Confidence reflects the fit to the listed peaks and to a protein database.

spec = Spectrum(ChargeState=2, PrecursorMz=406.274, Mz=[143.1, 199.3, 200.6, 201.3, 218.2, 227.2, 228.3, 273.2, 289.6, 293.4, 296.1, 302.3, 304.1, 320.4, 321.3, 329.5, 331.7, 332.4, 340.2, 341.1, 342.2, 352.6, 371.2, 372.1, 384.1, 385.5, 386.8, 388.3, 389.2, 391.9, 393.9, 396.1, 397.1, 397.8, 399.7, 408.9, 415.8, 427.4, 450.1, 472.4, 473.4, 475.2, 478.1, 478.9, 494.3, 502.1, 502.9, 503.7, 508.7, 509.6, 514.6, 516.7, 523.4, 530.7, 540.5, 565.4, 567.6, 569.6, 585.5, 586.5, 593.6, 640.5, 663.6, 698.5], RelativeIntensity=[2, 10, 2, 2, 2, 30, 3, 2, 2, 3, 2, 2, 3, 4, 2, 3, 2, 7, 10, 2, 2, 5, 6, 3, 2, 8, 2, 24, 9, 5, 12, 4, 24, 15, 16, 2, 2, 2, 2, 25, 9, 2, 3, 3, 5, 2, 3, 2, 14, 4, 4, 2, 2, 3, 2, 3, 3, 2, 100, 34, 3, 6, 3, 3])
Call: LLLSLPR, likely; or LLSLLPR, long shot
Neutral mass: 810.533 Da
Ion assignments (top candidate): 199.3: a(2), 227.2: b(2), 385.5: y(3), 397.1: precursor-H2O++, 427.4: b(4), 472.4: y(4), 473.4: y(4) isotope, 540.5: b(5), 585.5: y(5), 586.5: y(5) isotope, 698.5: y(6)

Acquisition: The analysed material came from Selaginella moellendorffii. Conditions of this sample: run type: fraction series; material: green tissue; extract: native protein extract, size exclusion chromatography; fraction: SEC fraction 20. The protease used was trypsin. What were the spectra measured on? Orbitrap Fusion Lumos. Fragment m/z values are accurate only to about 0.5.